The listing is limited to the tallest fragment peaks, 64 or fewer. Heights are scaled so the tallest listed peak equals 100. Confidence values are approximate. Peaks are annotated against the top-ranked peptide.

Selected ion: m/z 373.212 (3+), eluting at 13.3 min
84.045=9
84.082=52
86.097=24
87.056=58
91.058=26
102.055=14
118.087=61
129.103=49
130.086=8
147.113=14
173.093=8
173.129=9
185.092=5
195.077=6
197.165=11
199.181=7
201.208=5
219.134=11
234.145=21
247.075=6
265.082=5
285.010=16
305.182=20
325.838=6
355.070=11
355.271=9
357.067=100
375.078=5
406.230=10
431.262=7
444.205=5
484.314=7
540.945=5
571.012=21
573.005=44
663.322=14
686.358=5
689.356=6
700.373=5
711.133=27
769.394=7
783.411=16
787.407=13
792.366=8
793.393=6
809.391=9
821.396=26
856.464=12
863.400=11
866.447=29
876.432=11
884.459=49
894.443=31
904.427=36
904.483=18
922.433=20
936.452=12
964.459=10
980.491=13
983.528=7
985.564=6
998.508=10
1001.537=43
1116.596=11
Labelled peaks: y1+ +K = 147.113; y2+ +S = 234.145; y3+ +A = 305.182; y4+ +T = 406.230; b3+ +KII = 355.271; b4+ +E = 484.314; y1-H2O+ = 129.103; y1-NH3+ = 130.086; immonium E-H2O = 84.045; immonium K-NH3 = 84.082; immonium L/I = 86.097; immonium N = 87.056; immonium E = 102.055
Suggested sequence: KIIENNTASK (90%)
PTMs: none; Calculated monoisotopic mass: 1116.6139 Da; Cleavages seen: 6 of 9; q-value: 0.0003; Source protein: Probable ATP-dependent RNA helicase DDX60 (DDX60, Q8IY21)

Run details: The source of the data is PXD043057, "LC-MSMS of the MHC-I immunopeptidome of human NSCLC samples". Sample source (organism): Homo sapiens. Recorded for this sample: material: lung tumor tissue; clinical group: non-small cell lung carcinoma; extract: MHC class I immunoprecipitation (W6/32), eluted peptides. Protease digestion: not performed. Instrument used: orbitrap.